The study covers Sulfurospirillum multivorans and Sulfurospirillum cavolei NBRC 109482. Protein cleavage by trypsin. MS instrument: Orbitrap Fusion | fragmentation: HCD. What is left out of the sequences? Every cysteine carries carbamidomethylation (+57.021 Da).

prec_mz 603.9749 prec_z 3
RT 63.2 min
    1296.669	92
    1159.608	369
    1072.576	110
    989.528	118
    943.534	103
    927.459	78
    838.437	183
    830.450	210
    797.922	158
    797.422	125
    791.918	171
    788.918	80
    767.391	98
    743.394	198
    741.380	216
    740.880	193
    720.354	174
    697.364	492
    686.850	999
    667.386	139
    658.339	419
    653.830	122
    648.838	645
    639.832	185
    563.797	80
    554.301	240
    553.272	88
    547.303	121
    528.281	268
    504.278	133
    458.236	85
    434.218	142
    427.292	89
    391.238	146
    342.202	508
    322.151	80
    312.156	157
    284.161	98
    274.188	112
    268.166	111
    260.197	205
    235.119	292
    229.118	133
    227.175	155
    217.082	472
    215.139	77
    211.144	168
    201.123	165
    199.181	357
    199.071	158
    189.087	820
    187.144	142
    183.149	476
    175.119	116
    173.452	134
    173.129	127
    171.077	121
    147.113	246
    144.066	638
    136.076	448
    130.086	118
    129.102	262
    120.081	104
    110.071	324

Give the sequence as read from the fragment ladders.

The precursor sits at m/z 603.9749 with charge 3+, so the neutral mass is 1808.903 Da.

y ions: C-terminus first, starting mass water plus a proton (19.018):
y1 147.113: +128.095 = K
y2 260.197: +113.084 = L/I
y3 391.238: +131.041 = M
y4 554.301: +163.063 = Y
y5 667.386: +113.085 = L/I
y6 830.450: +163.064 = Y
y7 943.534: +113.084 = L/I
y8 1072.576: +129.042 = E
y9 1159.608: +87.032 = S
y10 1296.669: +137.061 = H
From the final y ion to the full peptide (MH+): 513.24 = an unresolved gap

Partial sequence: {513.24}HSELYLYMLK. L stands for leucine or isoleucine, which have the same mass.

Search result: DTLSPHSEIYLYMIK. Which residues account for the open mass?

DTLSP accounts for the 513.24 gap (calc. 513.243).
Total: 1808.902 Da calculated, 1808.903 Da from the precursor.

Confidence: firm
Peak labels: {"immonium H": 110.071, "y1-H2O": 129.102, "y1-NH3": 130.086, "immonium Y": 136.076, "y1": 147.113, "int(LS-CO)": 173.129, "int(TL-CO)": 187.144, "a2": 189.087, "b2-H2O": 199.071, "int(LS)": 201.123, "int(TL)": 215.139, "b2": 217.082, "int(PH)": 235.119, "y2": 260.197, "b3-H2O": 312.156, "int(SPH)": 322.151, "y3": 391.238, "y8-NH3(2+)": 528.281, "y4": 554.301, "y10-H2O(2+)": 639.832, "y10(2+)": 648.838, "y5": 667.386, "y11(2+)": 697.364, "y12(2+)": 740.880, "y12(2+) isotope": 741.380, "y13(2+)": 797.422, "y13(2+) isotope": 797.922, "y6": 830.450, "y7": 943.534, "y8": 1072.576, "y9": 1159.608, "y10": 1296.669}